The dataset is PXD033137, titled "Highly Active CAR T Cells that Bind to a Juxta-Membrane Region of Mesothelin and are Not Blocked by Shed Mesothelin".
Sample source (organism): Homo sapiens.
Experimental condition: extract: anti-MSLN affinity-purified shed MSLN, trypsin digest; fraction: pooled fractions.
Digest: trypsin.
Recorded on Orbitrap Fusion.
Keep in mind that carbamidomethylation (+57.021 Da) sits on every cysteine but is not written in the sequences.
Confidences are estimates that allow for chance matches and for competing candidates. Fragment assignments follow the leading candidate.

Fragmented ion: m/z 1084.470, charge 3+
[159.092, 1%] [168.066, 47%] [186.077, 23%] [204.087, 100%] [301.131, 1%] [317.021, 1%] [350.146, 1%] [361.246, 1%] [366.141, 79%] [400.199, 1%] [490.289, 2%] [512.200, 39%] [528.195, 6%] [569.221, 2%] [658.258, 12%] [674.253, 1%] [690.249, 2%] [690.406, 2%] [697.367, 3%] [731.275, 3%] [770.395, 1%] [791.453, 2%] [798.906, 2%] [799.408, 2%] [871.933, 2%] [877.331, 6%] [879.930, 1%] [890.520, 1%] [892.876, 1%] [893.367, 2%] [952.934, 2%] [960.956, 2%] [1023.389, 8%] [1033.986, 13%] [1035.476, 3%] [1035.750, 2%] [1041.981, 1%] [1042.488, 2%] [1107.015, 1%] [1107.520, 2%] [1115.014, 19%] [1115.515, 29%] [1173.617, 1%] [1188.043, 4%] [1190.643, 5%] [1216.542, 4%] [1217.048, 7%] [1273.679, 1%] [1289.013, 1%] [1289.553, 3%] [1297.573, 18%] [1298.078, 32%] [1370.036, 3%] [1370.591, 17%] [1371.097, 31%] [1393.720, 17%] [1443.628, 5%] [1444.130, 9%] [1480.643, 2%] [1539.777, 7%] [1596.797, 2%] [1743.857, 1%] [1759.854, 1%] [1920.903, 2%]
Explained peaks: 159.09 (imm. W), 168.07 (ox HexNAc-2H2O), 186.08 (ox HexNAc-H2O), 204.09 (ox HexNAc), 301.13 (b2), 361.25 (y3), 366.14 (ox HexHexNAc), 400.20 (b3), 490.29 (y4), 512.20 (ox HexHexNAcFuc), 528.20 (ox Hex2HexNAc), 690.41 (y6), 697.37 (Y1^2+), 770.40 (Y1+Fuc^2+), 791.45 (y7), 798.91 (Y2^2+), 799.41 (Y2^2+ isotope), 871.93 (Y2+Fuc^2+), 879.93 (Y3^2+), 890.52 (y8), 960.96 (Y4^2+), 1041.98 (Y5^2+), 1042.49 (Y5^2+ isotope), 1190.64 (Y0), 1393.72 (Y1), 1539.78 (Y1+Fuc), 1596.80 (Y2), 1920.90 (Y4)
Top candidate: WNVTSLETLK plus an N-glycan near 2061 Da; its composition is open
Assignment confidence: 0.90
Observed mass: 3250.388 Da